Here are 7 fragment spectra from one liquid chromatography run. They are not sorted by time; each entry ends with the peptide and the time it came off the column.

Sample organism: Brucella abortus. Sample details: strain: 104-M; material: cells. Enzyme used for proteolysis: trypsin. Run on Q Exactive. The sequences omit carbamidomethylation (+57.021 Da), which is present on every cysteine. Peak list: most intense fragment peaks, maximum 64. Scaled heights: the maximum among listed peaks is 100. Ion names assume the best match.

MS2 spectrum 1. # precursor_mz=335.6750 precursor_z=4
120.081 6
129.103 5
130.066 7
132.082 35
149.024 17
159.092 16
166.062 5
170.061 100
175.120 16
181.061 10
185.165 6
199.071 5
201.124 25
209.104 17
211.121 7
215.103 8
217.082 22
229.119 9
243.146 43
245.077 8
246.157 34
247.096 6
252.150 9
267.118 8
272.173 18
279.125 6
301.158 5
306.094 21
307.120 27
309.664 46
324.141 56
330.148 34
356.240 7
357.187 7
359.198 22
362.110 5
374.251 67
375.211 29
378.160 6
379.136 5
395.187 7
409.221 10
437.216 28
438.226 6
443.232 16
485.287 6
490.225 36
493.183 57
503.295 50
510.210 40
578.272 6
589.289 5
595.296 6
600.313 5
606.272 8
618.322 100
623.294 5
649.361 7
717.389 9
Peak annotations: 374.251 -> y3 +ARK; 503.295 -> y4 +E; 252.150 -> y4²⁺; 618.322 -> y5 +D; 309.664 -> y5²⁺; 717.389 -> y6 +V; 359.198 -> y6²⁺; 395.187 -> b3 +WHA; 510.210 -> b4 +D; 623.294 -> b5 +I; 129.103 -> y1-H2O; 356.240 -> y3-H2O; 485.287 -> y4-H2O; 243.146 -> y4-H2O²⁺; 600.313 -> y5-H2O; 595.296 -> a5; 201.124 -> DI-CO internal; 209.104 -> HA internal; 215.103 -> VD internal; 217.082 -> DE-CO internal; 229.119 -> DI internal; 245.077 -> DE internal; 357.187 -> EAR internal; 437.216 -> HADI internal; 159.092 -> W immonium
Plausible peptides:
1) WHADIVDEARK (confidence 0.99)
Retention time: 31.5 min

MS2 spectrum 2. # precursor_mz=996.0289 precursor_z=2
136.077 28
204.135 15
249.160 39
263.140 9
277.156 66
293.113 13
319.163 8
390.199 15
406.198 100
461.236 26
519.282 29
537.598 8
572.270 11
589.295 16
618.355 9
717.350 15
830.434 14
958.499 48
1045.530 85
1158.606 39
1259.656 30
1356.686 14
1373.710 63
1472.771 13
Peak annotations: 204.135 -> y2 +GK; 319.163 -> y3 +D; 390.199 -> y4 +A; 461.236 -> y5 +A; 589.295 -> y6 +Q; 717.350 -> y7 +Q; 830.434 -> y8 +L; 958.499 -> y10 +GA; 1045.530 -> y11 +S; 1158.606 -> y12 +L; 1259.656 -> y13 +T; 1373.710 -> y14 +N; 1472.771 -> y15 +V; 277.156 -> b2 +LY; 406.198 -> b3 +E; 519.282 -> b4 +L; 618.355 -> b5 +V; 572.270 -> y6-NH3; 1356.686 -> y14-NH3; 249.160 -> a2; 293.113 -> YE internal; 136.077 -> Y immonium
Plausible peptides:
1) LYELVNTLSGALQQAADGK (confidence 0.99)
Retention time: 73.8 min

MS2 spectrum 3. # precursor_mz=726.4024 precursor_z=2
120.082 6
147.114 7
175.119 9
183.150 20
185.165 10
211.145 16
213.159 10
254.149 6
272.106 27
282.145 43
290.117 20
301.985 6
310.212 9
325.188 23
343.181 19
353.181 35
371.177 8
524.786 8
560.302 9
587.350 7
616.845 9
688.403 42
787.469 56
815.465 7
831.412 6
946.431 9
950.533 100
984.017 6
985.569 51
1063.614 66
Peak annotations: 175.119 -> y1 +R; 587.350 -> y5; 688.403 -> y6 +T; 787.469 -> y7 +V; 950.533 -> y8 +Y; 1063.614 -> y9 +L; 290.117 -> b3 +MGT; 272.106 -> b3-H2O; 371.177 -> b4-H2O; 185.165 -> VL-CO internal; 213.159 -> VL internal
Plausible peptides:
1) MGTVLYVTAEVLR (confidence 0.99)
Retention time: 67.2 min

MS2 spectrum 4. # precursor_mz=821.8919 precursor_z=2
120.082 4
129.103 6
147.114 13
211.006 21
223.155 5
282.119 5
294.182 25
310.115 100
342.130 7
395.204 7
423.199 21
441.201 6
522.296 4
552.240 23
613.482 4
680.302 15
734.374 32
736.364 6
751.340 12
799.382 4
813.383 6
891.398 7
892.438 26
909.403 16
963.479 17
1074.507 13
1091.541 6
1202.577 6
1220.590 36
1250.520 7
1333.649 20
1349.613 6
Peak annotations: 147.114 -> y1 +K; 294.182 -> y2 +F; 522.296 -> y4 +EV; 734.374 -> y6 +PD; 892.438 -> y8 +GT; 963.479 -> y9 +A; 1091.541 -> y10 +Q; 1220.590 -> y11 +E; 1333.649 -> y12 +I; 310.115 -> b3 +DGH; 423.199 -> b4 +I; 552.240 -> b5 +E; 680.302 -> b6 +Q; 751.340 -> b7 +A; 909.403 -> b9 +GT; 1250.520 -> b12 +PDE; 1349.613 -> b13 +V; 129.103 -> y1-H2O; 1074.507 -> y10-NH3; 1202.577 -> y11-H2O; 891.398 -> b9-H2O; 282.119 -> a3; 395.204 -> a4; 813.383 -> precursor-NH3²⁺; 342.130 -> PDE internal; 441.201 -> PDEV internal; 120.082 -> F immonium
Plausible peptides:
1) DGHIEQAGTPDEVFK (confidence 0.99)
Retention time: 37.9 min

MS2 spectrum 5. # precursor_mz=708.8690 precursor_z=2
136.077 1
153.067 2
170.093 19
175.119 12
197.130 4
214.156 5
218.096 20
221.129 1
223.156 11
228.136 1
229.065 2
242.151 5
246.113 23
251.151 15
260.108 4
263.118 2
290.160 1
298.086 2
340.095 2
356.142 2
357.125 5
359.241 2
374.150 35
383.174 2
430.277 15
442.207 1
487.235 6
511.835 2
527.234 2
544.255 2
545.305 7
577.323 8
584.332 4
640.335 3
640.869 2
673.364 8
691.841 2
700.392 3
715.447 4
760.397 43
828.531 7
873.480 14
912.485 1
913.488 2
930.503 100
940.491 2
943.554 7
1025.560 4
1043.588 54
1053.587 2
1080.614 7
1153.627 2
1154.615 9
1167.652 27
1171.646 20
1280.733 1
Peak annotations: 175.119 -> y1 +R; 359.241 -> y3 +IA; 430.277 -> y4 +A; 545.305 -> y5 +D; 673.364 -> y6 +Q; 760.397 -> y7 +S; 873.480 -> y8 +L; 930.503 -> y9 +G; 1043.588 -> y10 +L; 1171.646 -> y11 +Q; 374.150 -> b3 +NMQ; 487.235 -> b4 +L; 544.255 -> b5 +G; 912.485 -> y9-H2O; 1153.627 -> y11-H2O; 1154.615 -> y11-NH3; 577.323 -> y11-H2O²⁺; 229.065 -> b2-NH3; 356.142 -> b3-H2O; 357.125 -> b3-NH3; 527.234 -> b5-NH3; 218.096 -> a2; 214.156 -> QL-CO internal; 242.151 -> QL internal; 260.108 -> MQ internal
Plausible peptides:
1) NMQLGLSQDAIAR (confidence 0.99)
Retention time: 47.5 min

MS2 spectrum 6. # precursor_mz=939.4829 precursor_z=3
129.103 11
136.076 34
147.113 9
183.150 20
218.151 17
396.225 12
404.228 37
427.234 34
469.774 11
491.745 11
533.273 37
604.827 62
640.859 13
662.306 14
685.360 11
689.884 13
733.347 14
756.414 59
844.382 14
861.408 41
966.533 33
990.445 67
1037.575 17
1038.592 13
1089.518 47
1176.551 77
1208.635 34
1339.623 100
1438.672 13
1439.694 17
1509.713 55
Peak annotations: 147.113 -> y1 +K; 218.151 -> y2 +A; 404.228 -> y3 +W; 533.273 -> y4 +E; 662.306 -> y5 +E; 733.347 -> y6 +A; 861.408 -> y7 +Q; 990.445 -> y8 +E; 1089.518 -> y9 +V; 1176.551 -> y10 +S; 1339.623 -> y11 +Y; 1438.672 -> y12 +V; 1509.713 -> y13 +A; 685.360 -> b6; 756.414 -> b7 +A; 427.234 -> b8²⁺ +P; 966.533 -> b9 +I; 1037.575 -> b10 +A; 1208.635 -> b12 +NG; 604.827 -> b12²⁺; 689.884 -> b14²⁺ +VA; 129.103 -> y1-H2O; 844.382 -> y7-NH3; 396.225 -> PIAN internal; 136.076 -> Y immonium
Plausible peptides:
1) LLHTYGAPIANGVAVYSVEQAEEWAK (confidence 0.99)
Retention time: 68.9 min

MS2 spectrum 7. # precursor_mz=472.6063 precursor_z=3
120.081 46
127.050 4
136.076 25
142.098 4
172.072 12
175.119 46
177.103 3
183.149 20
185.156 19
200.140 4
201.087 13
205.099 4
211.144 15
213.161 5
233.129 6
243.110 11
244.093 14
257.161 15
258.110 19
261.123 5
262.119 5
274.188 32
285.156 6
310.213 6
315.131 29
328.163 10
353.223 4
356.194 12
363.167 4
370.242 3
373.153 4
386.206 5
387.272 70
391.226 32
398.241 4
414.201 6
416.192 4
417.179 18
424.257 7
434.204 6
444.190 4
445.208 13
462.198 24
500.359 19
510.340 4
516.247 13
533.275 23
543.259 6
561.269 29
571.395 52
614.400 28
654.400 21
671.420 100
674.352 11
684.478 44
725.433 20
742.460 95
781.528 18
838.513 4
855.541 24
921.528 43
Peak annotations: 175.119 -> y1 +R; 274.188 -> y2 +V; 387.272 -> y3 +I; 500.359 -> y4 +I; 614.400 -> y5 +N; 671.420 -> y6 +G; 742.460 -> y7 +A; 855.541 -> y8 +L; 205.099 -> b2 +FG; 262.119 -> b3 +G; 462.198 -> b5 +EA; 561.269 -> b6 +V; 674.352 -> b7 +L; 257.161 -> y2-NH3; 370.242 -> y3-NH3; 654.400 -> y6-NH3; 725.433 -> y7-NH3; 838.513 -> y8-NH3; 373.153 -> b4-H2O; 444.190 -> b5-H2O; 543.259 -> b6-H2O; 177.103 -> a2; 434.204 -> a5; 533.275 -> a6; 172.072 -> GN internal; 201.087 -> EA internal; 213.161 -> VL internal; 243.110 -> AGN internal; 244.093 -> GGE internal; 258.110 -> GEA internal; 285.156 -> GNI internal; 315.131 -> GGEA internal; 356.194 -> LAGN internal; 398.241 -> GNII internal; 120.081 -> F immonium
Plausible peptides:
1) FGGEAVLAGNIIVR (confidence 0.99)
Retention time: 58.3 min